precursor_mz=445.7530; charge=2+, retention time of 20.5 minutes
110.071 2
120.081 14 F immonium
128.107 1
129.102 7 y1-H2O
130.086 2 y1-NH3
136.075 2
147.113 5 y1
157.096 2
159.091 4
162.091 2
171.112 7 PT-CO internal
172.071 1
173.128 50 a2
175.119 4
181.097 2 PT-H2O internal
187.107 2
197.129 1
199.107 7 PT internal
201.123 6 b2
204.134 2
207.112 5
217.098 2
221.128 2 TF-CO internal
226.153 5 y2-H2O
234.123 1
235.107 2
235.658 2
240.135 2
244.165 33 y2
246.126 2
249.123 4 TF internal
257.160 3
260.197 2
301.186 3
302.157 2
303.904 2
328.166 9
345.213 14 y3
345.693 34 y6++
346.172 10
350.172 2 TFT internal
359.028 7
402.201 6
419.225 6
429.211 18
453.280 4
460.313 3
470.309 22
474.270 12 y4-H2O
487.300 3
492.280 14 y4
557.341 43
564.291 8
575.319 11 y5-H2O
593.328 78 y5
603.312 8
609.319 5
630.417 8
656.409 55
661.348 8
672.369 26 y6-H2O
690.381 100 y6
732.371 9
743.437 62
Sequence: SLPTFTPK
Probability: 99%
PTMs: none | Bond coverage: 6 of 7 | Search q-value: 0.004 | Source protein: Transketolase (PPAR00522_LOCUS13317, A0A7S0V5K1) | Protein positions: 397-404

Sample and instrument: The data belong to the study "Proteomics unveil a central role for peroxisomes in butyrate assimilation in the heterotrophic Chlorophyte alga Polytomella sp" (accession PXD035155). The sample is from Polytomella sp. SAG 198.80. Sample conditions: strain: SAG 198.80; material: cells; medium: HAP medium with acetate (1 gC/L); time: exponential growth phase. Digestion: trypsin. Instrument = Q Exactive HF.